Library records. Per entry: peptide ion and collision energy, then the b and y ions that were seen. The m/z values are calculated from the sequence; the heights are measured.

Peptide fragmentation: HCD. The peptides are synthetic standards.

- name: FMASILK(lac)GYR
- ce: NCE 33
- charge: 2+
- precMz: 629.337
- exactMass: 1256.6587
n	mass	INTENSITY	Annotation
1	175.12	40	y1
2	279.12	19	b2
3	350.15	7	b3
4	395.20	18	y3
5	595.32	19	y4
6	708.40	29	y5
7	821.49	16	y6
8	908.52	42	y7
9	979.56	100	y8
10	1110.60	10	y9
$$$$

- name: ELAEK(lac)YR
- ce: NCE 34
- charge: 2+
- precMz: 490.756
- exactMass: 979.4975
n	mass	INTENSITY	Annotation
1	175.12	31	y1
2	243.13	8	b2
3	314.17	2	b3
4	334.17	2	y4++
5	338.18	33	y2
6	369.69	2	y5++
7	538.30	54	y3
8	667.34	54	y4
9	738.38	100	y5
10	851.46	5	y6
$$$$

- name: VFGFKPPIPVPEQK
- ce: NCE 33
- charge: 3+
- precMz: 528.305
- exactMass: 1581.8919
n	mass	INTENSITY	Annotation
1	147.11	5	y1
2	247.14	21	b2
3	251.14	2	y4++
4	275.17	15	y2
5	304.17	8	b3
6	338.69	8	b6++
7	349.20	5	y6++
8	387.22	14	b7++
9	404.21	2	y3
10	451.23	2	b4
11	501.27	100	y4
12	502.79	17	y9++
13	566.84	2	y10++
14	579.33	2	b5
15	600.34	4	y5
16	640.37	6	y11++
17	668.88	2	y12++
18	676.38	13	b6
19	697.39	44	y6
20	742.42	3	y13++
21	773.43	2	b7
22	886.52	9	b8
23	907.52	7	y8
24	983.57	2	b9
25	1004.58	36	y9
$$$$

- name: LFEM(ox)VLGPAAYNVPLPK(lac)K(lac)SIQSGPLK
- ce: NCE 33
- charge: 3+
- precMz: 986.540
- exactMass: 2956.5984
n	mass	INTENSITY	Annotation
1	147.11	17	y1
2	260.20	8	y2
3	261.16	7	b2
4	357.25	8	y3
5	390.20	8	b3
6	414.27	11	y4
7	501.30	14	y5
8	537.24	12	b4
9	615.36	5	y10++
10	629.36	12	y6
11	636.31	15	b5
12	663.89	100	y11++
13	720.43	4	y12++
14	742.45	8	y7
15	749.39	13	b6
16	768.95	9	y13++
17	806.41	15	b7
18	818.49	2	y14++
19	829.48	30	y8
20	974.50	15	b9
21	1029.59	29	y9
22	1045.54	25	b10
23	1208.60	5	b11
24	1229.71	10	y10
25	1322.64	7	b12
26	1326.76	89	y11
27	1421.71	7	b13
28	1439.85	7	y12
29	1536.90	67	y13
30	1635.97	2	y14
$$$$

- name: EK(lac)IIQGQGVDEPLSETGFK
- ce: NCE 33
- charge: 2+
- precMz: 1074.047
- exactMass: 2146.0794
n	mass	INTENSITY	Annotation
1	147.11	15	y1
2	294.18	6	y2
3	330.17	100	b2
4	351.20	14	y3
5	443.25	61	b3
6	452.25	33	y4
7	556.33	6	b4
8	581.29	12	y5
9	611.30	2	y11++
10	668.33	33	y6
11	732.35	3	y14++
12	741.41	1	b6
13	781.41	3	y7
14	796.38	3	y15++
15	878.46	71	y8
16	926.49	1	b8
17	1007.50	19	y9
18	1009.53	2	y18++
19	1122.53	24	y10
20	1221.60	6	y11
21	1278.62	25	y12
22	1406.68	2	y13
23	1463.70	31	y14
24	1591.76	3	y15
25	1704.84	5	y16
26	1817.93	2	y17
$$$$

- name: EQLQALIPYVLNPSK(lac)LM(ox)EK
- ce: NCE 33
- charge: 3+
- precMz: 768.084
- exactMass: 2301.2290
n	mass	INTENSITY	Annotation
1	147.11	7	y1
2	212.10	7	y3++
3	258.11	14	b2
4	276.16	3	y2
5	371.19	6	b3
6	412.22	2	y6++
7	423.19	17	y3
8	460.74	38	y7++
9	499.25	4	b4
10	517.76	2	y8++
11	536.27	16	y4
12	570.29	16	b5
13	683.37	33	b6
14	736.39	9	y5
15	753.90	5	y12++
16	796.46	39	b7
17	823.42	18	y6
18	893.51	4	b8
19	920.48	100	y7
20	1034.52	35	y8
21	1056.57	8	b9
22	1147.60	22	y9
23	1155.64	3	b10
24	1246.67	7	y10
25	1409.73	2	y11
26	1506.79	9	y12
$$$$

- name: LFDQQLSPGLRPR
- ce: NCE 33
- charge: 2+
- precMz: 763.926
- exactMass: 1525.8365
n	mass	INTENSITY	Annotation
1	175.12	15	y1
2	261.16	11	b2
3	272.17	15	y2
4	348.22	4	y6++
5	376.19	7	b3
6	391.74	3	y7++
7	428.27	3	y3
8	504.25	6	b4
9	512.31	4	y9++
10	576.34	100	y10++
11	598.38	2	y5
12	632.30	6	b5
13	633.85	14	y11++
14	695.43	20	y6
15	707.38	9	y12++
16	745.39	2	b6
17	782.46	17	y7
18	832.42	1	b7
19	895.55	11	y8
20	1023.61	8	y9
21	1151.66	2	y10
22	1255.68	7	b11
23	1266.69	4	y11
$$$$

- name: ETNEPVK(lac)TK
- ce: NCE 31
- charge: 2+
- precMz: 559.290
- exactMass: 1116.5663
n	mass	INTENSITY	Annotation
1	147.11	21	y1
2	231.10	5	b2
3	248.16	19	y2
4	274.18	1	y4++
5	322.70	5	y5++
6	345.14	4	b3
7	448.28	30	y3
8	474.18	3	b4
9	494.77	1	y8++
10	547.34	9	y4
11	571.24	1	b5
12	644.40	100	y5
13	670.30	1	b6
14	773.44	9	y6
15	870.42	1	b7
16	887.48	14	y7
17	988.53	1	y8
$$$$

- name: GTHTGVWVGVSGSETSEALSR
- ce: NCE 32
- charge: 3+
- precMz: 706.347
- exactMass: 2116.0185
n	mass	INTENSITY	Annotation
1	175.12	44	y1
2	262.15	43	y2
3	296.14	10	b3
4	370.18	15	b7++
5	375.24	26	y3
6	397.18	11	b4
7	419.71	6	b8++
8	446.27	39	y4
9	448.22	33	b9++
10	454.20	8	b5
11	497.76	7	b10++
12	553.27	53	b6
13	569.79	1	b12++
14	575.31	37	y5
15	611.80	1	y12++
16	613.30	5	b13++
17	640.31	8	y13++
18	662.35	50	y6
19	677.82	3	b14++
20	739.35	30	b7
21	763.39	71	y7
22	838.42	35	b8
23	892.44	31	y8
24	895.44	100	b9
25	911.45	1	y18++
26	979.47	44	y9
27	994.51	26	b10
28	1036.49	54	y10
29	1081.54	10	b11
30	1123.52	90	y11
31	1222.59	3	y12
32	1225.60	1	b13
33	1279.61	13	y13
34	1354.64	1	b14
$$$$